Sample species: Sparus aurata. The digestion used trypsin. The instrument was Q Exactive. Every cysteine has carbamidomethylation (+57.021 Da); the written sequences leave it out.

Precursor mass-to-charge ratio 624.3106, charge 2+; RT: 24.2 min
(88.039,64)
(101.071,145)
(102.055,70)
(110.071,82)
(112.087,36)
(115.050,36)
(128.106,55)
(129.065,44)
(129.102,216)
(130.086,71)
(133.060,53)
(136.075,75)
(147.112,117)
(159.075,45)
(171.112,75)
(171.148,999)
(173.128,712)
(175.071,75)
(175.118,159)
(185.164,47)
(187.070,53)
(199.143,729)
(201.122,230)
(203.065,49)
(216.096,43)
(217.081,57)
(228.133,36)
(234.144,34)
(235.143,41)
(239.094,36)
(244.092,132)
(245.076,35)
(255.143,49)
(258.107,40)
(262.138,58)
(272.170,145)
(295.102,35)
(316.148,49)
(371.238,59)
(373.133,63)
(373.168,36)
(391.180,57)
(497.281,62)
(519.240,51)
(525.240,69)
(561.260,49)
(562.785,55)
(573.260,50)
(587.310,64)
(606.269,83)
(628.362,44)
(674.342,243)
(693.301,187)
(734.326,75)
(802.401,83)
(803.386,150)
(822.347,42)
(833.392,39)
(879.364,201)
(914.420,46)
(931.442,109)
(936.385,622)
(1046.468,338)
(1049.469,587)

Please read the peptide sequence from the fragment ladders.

The 2+ precursor ion, m/z 624.3106, has neutral mass 1246.607 Da.

y ladder as read from the C-terminus, with water plus a proton (19.018) as the base:
y1 147.112: +128.094 = K
y2 262.138: +115.026 = D
y3 391.180: +129.042 = E
y4 519.240: +128.060 = Q
y5 606.269: +87.029 = S
y6 693.301: +87.032 = S
y7 822.347: +129.046 = E
y8 879.364: +57.017 = G
y9 936.385: +57.021 = G
y10 1049.469: +113.084 = L/I
Subtracting the last y ion from MH+: 198.14 = a mass that would fit V + V

These singly charged ions give only part of the sequence: (198.14 Da)LGGESSQEDK. L stands for leucine or isoleucine, which have the same mass.

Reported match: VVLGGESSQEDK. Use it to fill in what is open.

Gap 198.14 -> VV (198.137)
Its calculated mass is 1246.604 Da, and the precursor gives 1246.607.

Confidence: firm
Peak labels: 147.11 [y1]; 262.14 [y2]; 391.18 [y3]; 519.24 [y4]; 606.27 [y5]; 693.30 [y6]; 822.35 [y7]; 879.36 [y8]; 936.39 [y9]; 1049.47 [y10]; 525.24 [y10(2+)]; 199.14 [b2]; 129.10 [y1-18]; 130.09 [y1-17]; 373.17 [y3-18]; 171.15 [a2]; 115.05 [internal-GG]; 159.08 [internal-GE-28]; 171.11 [internal-LG]; 175.07 [internal-SS]; 187.07 [internal-GE]; 216.10 [internal-SQ]; 217.08 [internal-ES]; 228.13 [internal-LGG]; 244.09 [internal-GGE]; 245.08 [internal-ED]; 258.11 [internal-QE]; 373.13 [internal-QED]; 88.04 [imm(D)]; 101.07 [imm(Q)]; 102.06 [imm(E)]